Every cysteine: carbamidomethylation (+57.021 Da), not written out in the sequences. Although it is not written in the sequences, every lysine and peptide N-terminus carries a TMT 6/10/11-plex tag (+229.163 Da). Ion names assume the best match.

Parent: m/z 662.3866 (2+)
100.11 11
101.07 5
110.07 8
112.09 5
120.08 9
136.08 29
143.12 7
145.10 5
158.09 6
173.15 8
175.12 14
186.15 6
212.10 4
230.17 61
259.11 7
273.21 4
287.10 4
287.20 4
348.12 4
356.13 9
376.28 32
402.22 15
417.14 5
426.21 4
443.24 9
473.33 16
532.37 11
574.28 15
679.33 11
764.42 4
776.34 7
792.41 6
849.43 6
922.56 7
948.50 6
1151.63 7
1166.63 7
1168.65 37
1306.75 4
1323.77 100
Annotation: 376.28 y1 +K, 532.37 y3 +GV, 922.56 y6 +YNI, 402.22 b2 +GN[Deamidated], 679.33 b4 +YN, 792.41 b5 +I, 849.43 b6 +G, 948.50 b7 +V, 764.42 a5, 1323.77 precursor, 136.08 imm(Y), 230.17 intact tag
Possible sequences: {"GN[Deamidated]YNIGVK": 0.99}
Modifications: deamidation on N2; Calculated monoisotopic mass: 1322.7600 Da; Precursor mass error: -1.0 ppm; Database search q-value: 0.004; From protein: Large ribosomal subunit protein uL5 (rplE, Q0K631); Residues: 127-134; Observed mass: 1322.759 Da; Residues the ladder does not order: G1-N2, Y3-N4

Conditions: The sample was taken from Cupriavidus necator H16. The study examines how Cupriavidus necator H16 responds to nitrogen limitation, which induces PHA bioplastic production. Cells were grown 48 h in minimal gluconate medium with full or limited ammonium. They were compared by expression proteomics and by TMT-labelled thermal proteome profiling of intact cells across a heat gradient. Sample details: strain: H16; material: cells. Proteins were proteolysed with trypsin. Data were collected on Q Exactive. Fragment m/z values are singly charged equivalents where a charge could be assigned, and as recorded otherwise.